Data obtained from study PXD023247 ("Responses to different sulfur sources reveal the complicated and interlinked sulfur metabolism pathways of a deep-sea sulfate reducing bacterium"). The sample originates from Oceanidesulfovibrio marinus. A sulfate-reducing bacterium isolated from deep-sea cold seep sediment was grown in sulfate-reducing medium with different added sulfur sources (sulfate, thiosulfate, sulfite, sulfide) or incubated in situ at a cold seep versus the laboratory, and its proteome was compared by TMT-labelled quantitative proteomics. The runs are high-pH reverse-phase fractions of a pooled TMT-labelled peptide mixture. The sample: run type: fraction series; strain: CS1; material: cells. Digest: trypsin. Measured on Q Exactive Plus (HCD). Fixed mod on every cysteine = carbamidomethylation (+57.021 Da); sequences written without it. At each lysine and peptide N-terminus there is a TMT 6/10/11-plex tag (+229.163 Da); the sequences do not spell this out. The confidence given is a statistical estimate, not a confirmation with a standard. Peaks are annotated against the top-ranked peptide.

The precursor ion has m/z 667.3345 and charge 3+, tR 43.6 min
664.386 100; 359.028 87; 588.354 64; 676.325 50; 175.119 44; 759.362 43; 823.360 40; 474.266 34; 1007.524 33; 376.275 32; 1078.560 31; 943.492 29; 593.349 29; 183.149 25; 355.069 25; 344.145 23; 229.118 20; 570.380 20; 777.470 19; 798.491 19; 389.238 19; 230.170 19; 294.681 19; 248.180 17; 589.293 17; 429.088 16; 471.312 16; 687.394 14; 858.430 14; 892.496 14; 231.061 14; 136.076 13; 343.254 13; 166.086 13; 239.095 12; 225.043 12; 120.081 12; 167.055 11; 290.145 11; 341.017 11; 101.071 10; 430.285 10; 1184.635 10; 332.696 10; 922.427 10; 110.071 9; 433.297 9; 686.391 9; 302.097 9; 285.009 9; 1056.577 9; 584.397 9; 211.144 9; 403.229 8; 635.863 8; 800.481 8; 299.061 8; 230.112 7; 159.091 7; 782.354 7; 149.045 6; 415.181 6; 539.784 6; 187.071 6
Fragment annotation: 175.119: y1 +R; 290.145: y2 +D; 403.229: y3 +L; 474.266: y4 +A; 589.293: y5 +D; 676.325: y6 +S; 823.360: y7 +M(ox); 922.427: y8 +V; 343.254: b1 +I; 430.285: b2 +S; 593.349: b3 +Y; 664.386: b4 +A; 777.470: b5 +L; 892.496: b6 +D; 1007.524: b7 +D; 1078.560: b8 +A; 759.362: y7-CH4SO; 858.430: y8-CH4SO; 302.097: DDA internal; 344.145: LDD internal; 415.181: ALDD internal; 136.076: imm. Y; 230.170: tag ion
Hits:
#1 ISYALDDAVM(ox)SDALDR 0.99
Mods: oxidation on M10
Monoisotopic mass: 1998.9771 Da
Error: +2.3 ppm
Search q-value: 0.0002
Source protein: Pyridoxal phosphate-dependent aminotransferase (E8L03_14165, A0ABX6NHG1)
Residues: 368-383
Observed mass: 1998.982 Da
Order not fixed by the main ion series: none